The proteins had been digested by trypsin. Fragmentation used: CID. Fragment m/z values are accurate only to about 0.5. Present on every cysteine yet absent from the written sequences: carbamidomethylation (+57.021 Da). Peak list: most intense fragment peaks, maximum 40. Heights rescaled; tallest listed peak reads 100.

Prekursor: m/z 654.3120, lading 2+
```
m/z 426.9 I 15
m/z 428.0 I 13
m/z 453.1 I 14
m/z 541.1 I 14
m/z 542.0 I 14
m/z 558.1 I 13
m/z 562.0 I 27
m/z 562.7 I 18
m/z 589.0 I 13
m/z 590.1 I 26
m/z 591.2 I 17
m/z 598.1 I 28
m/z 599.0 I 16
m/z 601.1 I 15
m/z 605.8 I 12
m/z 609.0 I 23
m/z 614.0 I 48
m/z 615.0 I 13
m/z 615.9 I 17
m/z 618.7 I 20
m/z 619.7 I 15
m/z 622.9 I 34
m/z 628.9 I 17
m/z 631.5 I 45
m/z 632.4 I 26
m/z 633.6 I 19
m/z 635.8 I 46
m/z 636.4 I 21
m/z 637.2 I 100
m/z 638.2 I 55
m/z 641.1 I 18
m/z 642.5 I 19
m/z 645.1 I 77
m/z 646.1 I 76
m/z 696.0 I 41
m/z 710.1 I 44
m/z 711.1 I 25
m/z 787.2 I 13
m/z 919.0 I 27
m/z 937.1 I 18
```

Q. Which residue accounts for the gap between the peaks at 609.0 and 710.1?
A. Subtraction gives 101.1, which matches the residue mass of threonine (T) (101.0).

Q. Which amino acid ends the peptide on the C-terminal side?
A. Lysine, written K.

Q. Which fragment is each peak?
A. y11 2+ = 562.0; b7 = 598.1; y5 = 609.0; y12 2+ = 618.7; prec-H2O 2+ = 645.1; y6 = 710.1; y6 isotope = 711.1; y9 = 937.1

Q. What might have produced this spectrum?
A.
- ALADGGITEDAM[Oxidation]K: 99%

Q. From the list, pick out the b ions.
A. b7.

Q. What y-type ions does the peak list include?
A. y5, y6, y9, y11 and y12.